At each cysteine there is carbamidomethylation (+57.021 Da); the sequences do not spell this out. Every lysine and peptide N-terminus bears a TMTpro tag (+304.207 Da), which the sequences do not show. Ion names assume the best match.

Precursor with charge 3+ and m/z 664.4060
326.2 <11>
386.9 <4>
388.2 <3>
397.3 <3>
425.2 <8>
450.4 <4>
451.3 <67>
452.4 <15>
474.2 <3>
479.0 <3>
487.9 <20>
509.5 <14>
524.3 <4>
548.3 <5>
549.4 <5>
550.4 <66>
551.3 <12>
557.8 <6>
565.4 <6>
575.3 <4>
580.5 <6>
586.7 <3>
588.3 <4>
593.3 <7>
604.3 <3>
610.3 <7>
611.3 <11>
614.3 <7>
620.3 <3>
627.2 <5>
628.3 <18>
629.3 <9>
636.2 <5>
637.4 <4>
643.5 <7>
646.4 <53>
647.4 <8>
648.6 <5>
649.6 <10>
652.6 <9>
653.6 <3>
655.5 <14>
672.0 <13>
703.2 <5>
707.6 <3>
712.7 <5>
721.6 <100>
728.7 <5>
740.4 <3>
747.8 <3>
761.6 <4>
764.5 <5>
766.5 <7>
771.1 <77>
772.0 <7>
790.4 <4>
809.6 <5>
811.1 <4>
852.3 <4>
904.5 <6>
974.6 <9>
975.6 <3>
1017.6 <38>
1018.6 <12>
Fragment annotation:
mz,ion
451.3,y1+
452.4,y1+ M+1
487.9,y6++
509.5,b7++
550.4,y2+
551.3,y2+ M+1
557.8,b8++
604.3,b3+
614.3,b9++
649.6,y3+
672.0,b10++
721.6,b11++
764.5,y4+
771.1,b12++
790.4,b5+
904.5,b6+
974.6,y6+
975.6,y6+ M+1
1017.6,b7+
1018.6,b7+ M+1
Match: IADSVNLPLDVVK (secure, 99%)
Modified residues: only the fixed ones
Source protein: Zinc finger E-box-binding homeobox 1 (Zeb1, Q62947)
Protein positions: 592-604
Organism: Rattus norvegicus
Precursor neutral mass: 1990.196 Da

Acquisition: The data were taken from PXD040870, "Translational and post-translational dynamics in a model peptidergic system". The material is from Rattus norvegicus. Conditions of this sample: strain: Sprague Dawley; material: supraoptic nucleus (neuronal cell bodies); group: treatments mixed within TMT plex: control and 48 h water deprivation; fraction: 13. Cleavage enzyme: trypsin. These are CID spectra acquired on Orbitrap Fusion Lumos. Fragment masses are of low resolution, good to about 0.5 m/z.